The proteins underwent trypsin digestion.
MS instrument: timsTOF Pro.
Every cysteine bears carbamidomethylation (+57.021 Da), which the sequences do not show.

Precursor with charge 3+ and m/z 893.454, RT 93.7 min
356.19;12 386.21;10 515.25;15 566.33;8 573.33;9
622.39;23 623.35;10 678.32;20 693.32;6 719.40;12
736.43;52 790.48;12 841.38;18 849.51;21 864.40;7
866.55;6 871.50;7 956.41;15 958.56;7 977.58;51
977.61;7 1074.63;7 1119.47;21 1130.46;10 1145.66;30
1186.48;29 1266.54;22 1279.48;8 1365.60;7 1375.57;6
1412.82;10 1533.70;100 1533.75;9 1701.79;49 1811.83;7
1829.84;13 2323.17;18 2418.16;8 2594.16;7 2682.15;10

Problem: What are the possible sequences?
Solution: QNIPIGLLQPAPAVFYDYYEPNR
Reliability: 0.98

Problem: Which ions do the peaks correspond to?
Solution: y12 (1533.70), b7 (736.43), b9 (977.58), y14 (1701.79), b11 (1145.66), internal-PIGLLQ (622.39), y9 (1266.54), y8 (1119.47), b8 (849.51), y5 (678.32), y20 (2323.17), y6 (841.38), y7 (956.41), y4 (515.25), y15 (1829.84), b3 (356.19), b7-NH3 (719.40), y3 (386.21), b6 (623.35), b14 (1412.82), b5 (566.33), y15-H2O (1811.83), y10 (1365.60), b10 (1074.63), internal-PAVFYD (693.32)

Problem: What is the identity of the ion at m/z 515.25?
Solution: m/z 515.25 = y4; the last 4 residues (EPNR), charge 1+.